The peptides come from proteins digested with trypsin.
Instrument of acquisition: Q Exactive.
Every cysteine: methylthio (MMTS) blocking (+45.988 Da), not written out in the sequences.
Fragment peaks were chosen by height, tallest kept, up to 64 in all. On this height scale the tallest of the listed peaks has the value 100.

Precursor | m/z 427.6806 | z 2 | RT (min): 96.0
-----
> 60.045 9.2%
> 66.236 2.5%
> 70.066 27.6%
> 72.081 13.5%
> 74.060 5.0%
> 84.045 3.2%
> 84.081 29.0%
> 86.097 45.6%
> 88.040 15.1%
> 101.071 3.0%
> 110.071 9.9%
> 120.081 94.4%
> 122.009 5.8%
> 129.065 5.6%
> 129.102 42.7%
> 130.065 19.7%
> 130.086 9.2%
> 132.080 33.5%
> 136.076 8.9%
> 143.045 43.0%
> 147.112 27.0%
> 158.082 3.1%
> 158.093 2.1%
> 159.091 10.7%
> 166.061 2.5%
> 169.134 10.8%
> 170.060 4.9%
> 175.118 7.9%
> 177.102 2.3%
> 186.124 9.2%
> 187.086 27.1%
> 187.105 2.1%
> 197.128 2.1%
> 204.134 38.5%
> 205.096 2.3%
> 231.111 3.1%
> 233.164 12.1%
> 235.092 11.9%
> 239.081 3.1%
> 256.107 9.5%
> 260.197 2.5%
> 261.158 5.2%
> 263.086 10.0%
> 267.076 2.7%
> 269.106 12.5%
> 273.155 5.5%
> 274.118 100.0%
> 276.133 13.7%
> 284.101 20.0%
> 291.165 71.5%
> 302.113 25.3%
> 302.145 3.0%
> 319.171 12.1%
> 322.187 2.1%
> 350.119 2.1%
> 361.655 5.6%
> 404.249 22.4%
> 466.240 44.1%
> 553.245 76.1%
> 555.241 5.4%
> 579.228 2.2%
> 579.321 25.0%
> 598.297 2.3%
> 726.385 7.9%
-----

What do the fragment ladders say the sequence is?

The precursor has m/z 427.6806 and charge 2+, which gives a neutral mass of 853.347 Da.

The y ions, taken from the C-terminus, build up from water plus a proton (19.018):
y1 147.112: +128.094 = K
y2 204.134: +57.022 = G
y3 291.165: +87.031 = S
y4 404.249: +113.084 = L/I
y5 553.245: +148.996 = C(+45.99)
The gap from the last y ion to the whole peptide (MH+) is 301.11, which corresponds to tentatively D + W, order unknown

Together the steps give {301.11}CLSGK, with each open stretch written as its mass. I and L are not distinguished.

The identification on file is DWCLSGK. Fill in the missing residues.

DW accounts for the 301.11 gap (calc. 301.106).
The peptide's calculated mass is 853.346 Da.

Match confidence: confident
Marked peaks:
- 60.045: imm(S)
- 84.081: imm(K-NH3)
- 86.097: imm(L/I)
- 88.040: a1+
- 129.102: y1-H2O+
- 130.086: y1-NH3+
- 147.112: y1+
- 159.091: imm(W)
- 186.124: y2-H2O+
- 187.105: y2-NH3+
- 204.134: y2+
- 235.092: internal-CL-CO
- 263.086: internal-CL
- 273.155: y3-H2O+
- 274.118: a2+
- 284.101: b2-H2O+
- 291.165: y3+
- 302.113: b2+
- 350.119: internal-CLS
- 361.655: y6-NH3++
- 404.249: y4+
- 553.245: y5+
Probably co-isolated: AGFLFSGR, charge 2, m/z 427.73; its peaks: b2+ 129.065, y1+ 175.118, b3+ 276.133, y3+ 319.171, y4+ 466.240, y5+ 579.321, y6+ 726.385